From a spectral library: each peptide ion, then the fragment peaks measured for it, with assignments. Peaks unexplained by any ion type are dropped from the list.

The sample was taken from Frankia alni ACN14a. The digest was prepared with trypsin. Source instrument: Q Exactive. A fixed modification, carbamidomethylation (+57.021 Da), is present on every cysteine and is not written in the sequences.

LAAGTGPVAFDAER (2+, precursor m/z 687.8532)
{115.087, 6%} internal AA-CO
{120.081, 9%} imm(F)
{141.066, 7%} internal GT-H2O
{143.082, 6%} internal AA
{143.118, 6%} internal VA-CO
{155.081, 11%} internal GP
{157.134, 52%} a2+
{158.093, 6%} y1-NH3+
{159.077, 7%} internal GT
{169.133, 12%} internal PV-CO
{171.113, 7%} internal VA
{175.119, 59%} y1+
{185.129, 93%} b2+
{187.071, 3%} internal DA
{197.128, 15%} internal PV
{212.103, 11%} internal AGT-H2O
{230.113, 10%} internal AGT
{254.149, 12%} internal GPV
{256.166, 15%} b3+
{268.167, 9%} internal PVA
{287.136, 6%} y2-NH3+
{301.151, 6%} internal AAGT
{313.188, 7%} b4+
{325.185, 10%} internal GPVA
{375.199, 38%} y3+
{396.227, 8%} b5-H2O+
{452.730, 26%} y8++
{481.246, 9%} y9++
{490.227, 16%} y4+
{522.757, 14%} y10-H2O++
{551.269, 11%} y11-H2O++
{586.784, 12%} y12-H2O++
{637.296, 44%} y5+
{708.331, 66%} y6+
{807.399, 14%} y7+
{904.453, 93%} y8+
{961.475, 100%} y9+
{1062.528, 27%} y10+
{1101.531, 9%} y11-H2O+
{1119.544, 41%} y11+
{1172.579, 3%} y12-H2O+
{1190.582, 38%} y12+
{1261.629, 7%} y13+
Confidence in the match: 0.99

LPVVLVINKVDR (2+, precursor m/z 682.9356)
{112.087, 6%} imm(R-NH3)
{158.091, 4%} y1-NH3+
{169.134, 30%} internal PV-CO
{171.148, 5%} internal VV-CO
{175.119, 57%} y1+
{183.149, 33%} a2+
{185.165, 13%} internal VL-CO
{197.128, 48%} internal PV
{199.143, 5%} internal VV
{211.144, 67%} b2+
{213.160, 13%} internal VL
{243.143, 4%} internal NK
{282.215, 3%} a3+
{290.143, 5%} y2+
{292.200, 3%} b3-H2O+
{296.197, 55%} internal PVV
{310.212, 53%} b3+
{312.229, 7%} internal VVL
{381.286, 26%} a4+
{409.281, 66%} b4+
{422.256, 6%} y7++
{478.797, 8%} y8++
{494.371, 11%} a5+
{508.350, 15%} internal PVVLV
{517.310, 8%} y4+
{522.364, 17%} b5+
{528.333, 28%} y9++
{577.865, 10%} y10++
{621.435, 12%} b6+
{626.392, 73%} y11++
{631.352, 29%} y5+
{674.426, 3%} precursor-NH3++
{726.427, 8%} y6-H2O+
{744.437, 70%} y6+
{843.505, 87%} y7+
{956.589, 100%} y8+
{1055.658, 62%} y9+
{1154.726, 40%} y10+
{1251.781, 8%} y11+
Confidence in the match: 0.99

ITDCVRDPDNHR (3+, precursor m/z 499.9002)
{110.072, 8%} imm(H)
{112.087, 2%} imm(R-NH3)
{133.043, 2%} imm(C(cam))
{158.093, 2%} y1-NH3+
{175.119, 34%} y1+
{187.144, 24%} a2+
{215.139, 11%} b2+
{312.178, 5%} y2+
{319.654, 8%} y5++
{377.112, 1%} internal TDC
{409.194, 4%} y3-NH3+
{426.221, 30%} y3+
{455.215, 2%} y7++
{504.750, 5%} y8++
{531.233, 6%} internal DCVR
{541.248, 2%} y4+
{576.253, 4%} y9-NH3++
{584.767, 37%} y9++
{620.285, 2%} y5-H2O+
{621.274, 4%} y5-NH3+
{633.279, 5%} y10-H2O++
{633.771, 6%} y10-NH3++
{638.301, 50%} y5+
{642.281, 58%} y10++
{683.800, 9%} y11-H2O++
{684.297, 11%} y11-NH3++
{692.805, 100%} y11++
{753.331, 2%} y6+
Confidence in the match: 0.99

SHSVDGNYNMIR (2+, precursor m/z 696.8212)
{110.072, 14%} imm(H)
{136.076, 7%} imm(Y)
{175.119, 14%} y1+
{197.104, 17%} a2+
{207.086, 4%} b2-H2O+
{225.098, 100%} b2+
{288.203, 1%} y2+
{294.120, 14%} b3-H2O+
{312.131, 21%} b3+
{393.189, 6%} b4-H2O+
{526.223, 3%} b5+
{644.293, 4%} y11-H2O++
{653.305, 7%} y11++
{687.814, 6%} precursor-H2O++
{810.401, 2%} y6+
{867.415, 31%} y7+
{965.415, 1%} y8-NH3+
{982.443, 25%} y8+
{1081.514, 22%} y9+
{1150.542, 6%} y10-H2O+
{1151.526, 5%} y10-NH3+
{1168.542, 61%} y10+
Confidence in the match: 0.99

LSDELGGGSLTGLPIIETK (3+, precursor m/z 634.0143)
{147.113, 7%} y1+
{159.076, 3%} internal TG
{173.129, 10%} a2+
{183.113, 2%} b2-H2O+
{183.149, 20%} internal LP-CO
{197.129, 4%} internal LT-H2O
{201.124, 11%} b2+
{203.067, 5%} internal SD
{211.144, 19%} internal LP
{215.139, 5%} internal LT
{217.081, 2%} internal DE-CO
{227.175, 2%} internal II
{230.149, 3%} y2-H2O+
{243.134, 6%} internal EL
{245.077, 7%} internal DE
{248.161, 22%} y2+
{254.149, 3%} internal LTG-H2O
{259.105, 2%} internal GGGS
{268.164, 2%} internal GLP
{272.159, 4%} internal LTG
{298.140, 4%} b3-H2O+
{316.151, 5%} b3+
{324.228, 11%} internal LPI
{332.109, 8%} internal SDE
{350.716, 28%} y6++
{358.162, 4%} internal DEL
{359.193, 12%} y3-H2O+
{377.203, 13%} y3+
{381.250, 2%} internal GLPI
{407.262, 2%} y7++
{417.198, 3%} a4+
{427.181, 3%} b4-H2O+
{445.192, 13%} b4+
{453.270, 16%} internal PIIE
{472.277, 2%} y4-H2O+
{490.288, 26%} y4+
{530.281, 6%} a5+
{540.269, 2%} b5-H2O+
{554.317, 7%} internal PIIET
{558.277, 6%} b5+
{603.373, 7%} y5+
{615.304, 3%} b6+
{662.879, 2%} y14-H2O++
{672.315, 2%} b7+
{682.410, 5%} y6-H2O+
{700.424, 100%} y6+
{729.337, 4%} b8+
{798.363, 13%} b9-H2O+
{813.513, 5%} y7+
{816.370, 8%} b9+
{870.533, 23%} y8+
{911.448, 2%} b10-H2O+
{929.458, 3%} b10+
{971.578, 21%} y9+
{1069.519, 5%} b12-H2O+
{1087.526, 4%} b12+
Confidence in the match: 0.99